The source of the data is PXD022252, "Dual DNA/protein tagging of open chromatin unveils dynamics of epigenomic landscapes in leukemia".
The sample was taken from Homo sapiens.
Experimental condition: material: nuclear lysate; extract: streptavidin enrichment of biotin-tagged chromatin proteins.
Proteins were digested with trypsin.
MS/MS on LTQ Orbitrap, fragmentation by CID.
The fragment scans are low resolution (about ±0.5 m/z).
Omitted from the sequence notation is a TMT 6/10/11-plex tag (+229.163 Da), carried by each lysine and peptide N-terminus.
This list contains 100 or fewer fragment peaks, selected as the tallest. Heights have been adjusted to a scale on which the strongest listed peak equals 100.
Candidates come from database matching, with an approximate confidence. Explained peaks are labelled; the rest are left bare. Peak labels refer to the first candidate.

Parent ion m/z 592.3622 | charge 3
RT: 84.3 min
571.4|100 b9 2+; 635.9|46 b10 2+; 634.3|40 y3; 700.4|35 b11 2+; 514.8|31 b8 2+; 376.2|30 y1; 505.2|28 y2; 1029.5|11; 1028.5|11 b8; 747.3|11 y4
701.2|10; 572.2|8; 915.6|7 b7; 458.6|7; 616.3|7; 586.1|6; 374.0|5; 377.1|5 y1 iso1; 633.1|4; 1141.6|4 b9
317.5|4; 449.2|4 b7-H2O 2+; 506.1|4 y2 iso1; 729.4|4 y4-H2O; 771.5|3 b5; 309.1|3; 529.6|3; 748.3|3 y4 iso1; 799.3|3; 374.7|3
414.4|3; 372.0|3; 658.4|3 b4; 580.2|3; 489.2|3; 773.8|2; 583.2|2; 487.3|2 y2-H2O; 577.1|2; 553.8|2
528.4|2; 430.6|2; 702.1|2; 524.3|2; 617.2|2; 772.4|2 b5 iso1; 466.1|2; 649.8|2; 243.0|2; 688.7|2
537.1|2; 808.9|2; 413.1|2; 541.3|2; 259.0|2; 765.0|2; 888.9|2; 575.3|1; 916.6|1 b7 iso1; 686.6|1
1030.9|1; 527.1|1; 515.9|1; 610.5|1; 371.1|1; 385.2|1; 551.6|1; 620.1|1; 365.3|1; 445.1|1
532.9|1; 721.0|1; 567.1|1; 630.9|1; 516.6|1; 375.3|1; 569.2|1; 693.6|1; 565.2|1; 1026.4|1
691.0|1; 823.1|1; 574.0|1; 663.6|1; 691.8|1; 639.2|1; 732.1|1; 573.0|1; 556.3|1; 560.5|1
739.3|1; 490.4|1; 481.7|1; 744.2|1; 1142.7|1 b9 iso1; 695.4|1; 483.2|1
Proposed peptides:
  LALMLSGLIEEK, very strong, 99%
Molecular formula: C75[13C]8H145N15[15N]2O22S
Calculated monoisotopic mass: 1774.0680 Da
Mass error: -1.8 ppm
Intensity explained: 69%
Bond coverage: 7 of 11
Organism: Homo sapiens
Precursor neutral mass: 1774.065 Da
Stretches of unproven order: L1-M4, S6-G7